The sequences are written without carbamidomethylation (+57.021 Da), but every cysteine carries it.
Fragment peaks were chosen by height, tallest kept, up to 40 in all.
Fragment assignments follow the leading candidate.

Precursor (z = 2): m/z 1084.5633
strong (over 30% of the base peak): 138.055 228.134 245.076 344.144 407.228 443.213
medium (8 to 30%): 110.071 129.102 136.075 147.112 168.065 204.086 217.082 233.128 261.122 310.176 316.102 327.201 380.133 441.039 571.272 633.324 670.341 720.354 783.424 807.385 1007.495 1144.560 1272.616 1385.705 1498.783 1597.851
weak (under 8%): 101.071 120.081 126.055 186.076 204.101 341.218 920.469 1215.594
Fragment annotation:
101.071: imm Q
110.071: imm H
129.102: y1-H2O+
136.075: imm Y
147.112: y1+
217.082: a2+
228.134: VQ internal
233.128: PY-CO internal
245.076: b2+
261.122: PY internal
310.176: y2+
327.201: VVQ internal
341.218: QVL internal
344.144: b3+
407.228: y3+
443.213: b4+
571.272: b5+
633.324: y5+
670.341: b6+
720.354: y6+
783.424: b7+
807.385: y7+
920.469: y8+
1007.495: y9+
1144.560: y10+
1215.594: y11+
1272.616: y12+
1385.705: y13+
1498.783: y14+
1597.851: y15+
Hits:
1) DEVVQVLLGAHSLSSPEPYK (prob. 0.99)
Modifications: none
Calculated monoisotopic mass: 2167.1161 Da
Precursor error: -1.9 ppm
Intensity explained: 84%
Backbone bonds with an ion: 17 of 19
From protein: Complement factor D (Cfd, P32038)
Protein positions: 74-93
Taxon: Rattus norvegicus
Precursor neutral mass: 2167.112 Da
Residues the ladder does not order: D1-E2, P16-E17

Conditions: The material is from Rattus norvegicus. The sample: method: nanoLC-MS/MS, data-dependent acquisition, label-free. The proteins had been digested by trypsin.